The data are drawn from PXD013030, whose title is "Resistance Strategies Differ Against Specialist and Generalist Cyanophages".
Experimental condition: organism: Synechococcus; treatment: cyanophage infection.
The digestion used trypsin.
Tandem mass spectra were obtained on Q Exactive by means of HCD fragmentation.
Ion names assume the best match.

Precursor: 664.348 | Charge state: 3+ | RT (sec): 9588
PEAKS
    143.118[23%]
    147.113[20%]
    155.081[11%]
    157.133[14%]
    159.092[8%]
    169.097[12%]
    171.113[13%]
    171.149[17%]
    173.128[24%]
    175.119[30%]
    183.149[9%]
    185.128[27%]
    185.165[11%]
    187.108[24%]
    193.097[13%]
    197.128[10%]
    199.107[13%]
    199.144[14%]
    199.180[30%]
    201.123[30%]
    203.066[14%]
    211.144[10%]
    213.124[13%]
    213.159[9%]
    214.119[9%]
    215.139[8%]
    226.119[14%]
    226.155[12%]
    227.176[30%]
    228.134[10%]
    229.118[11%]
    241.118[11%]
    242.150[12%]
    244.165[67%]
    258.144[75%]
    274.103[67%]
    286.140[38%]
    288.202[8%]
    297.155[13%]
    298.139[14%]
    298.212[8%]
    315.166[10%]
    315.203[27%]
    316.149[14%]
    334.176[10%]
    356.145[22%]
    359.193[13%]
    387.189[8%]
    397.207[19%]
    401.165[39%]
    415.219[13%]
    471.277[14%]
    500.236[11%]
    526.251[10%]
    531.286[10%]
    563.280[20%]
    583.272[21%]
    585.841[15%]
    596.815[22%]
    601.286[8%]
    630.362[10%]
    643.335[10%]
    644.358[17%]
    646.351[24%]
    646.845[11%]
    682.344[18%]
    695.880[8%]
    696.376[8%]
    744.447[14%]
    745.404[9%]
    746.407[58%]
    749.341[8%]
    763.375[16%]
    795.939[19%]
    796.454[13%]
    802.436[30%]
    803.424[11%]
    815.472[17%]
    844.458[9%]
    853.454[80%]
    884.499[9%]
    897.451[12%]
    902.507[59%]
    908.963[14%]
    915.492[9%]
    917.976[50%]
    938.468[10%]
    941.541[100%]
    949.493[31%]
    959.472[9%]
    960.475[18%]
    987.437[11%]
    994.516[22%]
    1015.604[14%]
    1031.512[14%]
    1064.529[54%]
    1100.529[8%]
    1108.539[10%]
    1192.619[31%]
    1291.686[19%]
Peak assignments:
- 853.454: y(16)++
- 258.144: a(2)
- 244.165: y(2)
- 746.407: y(14)++
- 1064.529: y(10)
- 917.976: y(17)++
- 401.165: b(3)
- 286.140: b(2)
- 1192.619: y(11)
- 949.493: y(9)
- 802.436: y(8)
- 315.203: y(3)
- 646.351: y(12)++
- 596.815: y(11)++
- 583.272: b(5)-H2O
- 147.113: y(1)
- 795.939: y(15)++
- 1291.686: y(12)
- 682.344: b(6)-H2O
- 644.358: y(6)
- 298.139: internal EAP
- 908.963: y(17)-H2O++
- 316.149: internal DVT
- 415.219: internal DVTV
- 359.193: internal GTSL
- 226.155: y(2)-H2O
- 500.236: b(4)
- 745.404: y(7)
- 844.458: y(16)-H2O++
- 601.286: b(5)
- 696.376: y(13)++ isotope
- 695.880: y(13)++
Proposed sequence: [+57.0215]-VEDVTVVKDFGTSLEAPK
ID confidence: 0.70
Other candidates: VE[+57.0215]DVTVVKDFGTSLEAPK [0.05]; something unlisted [0.25]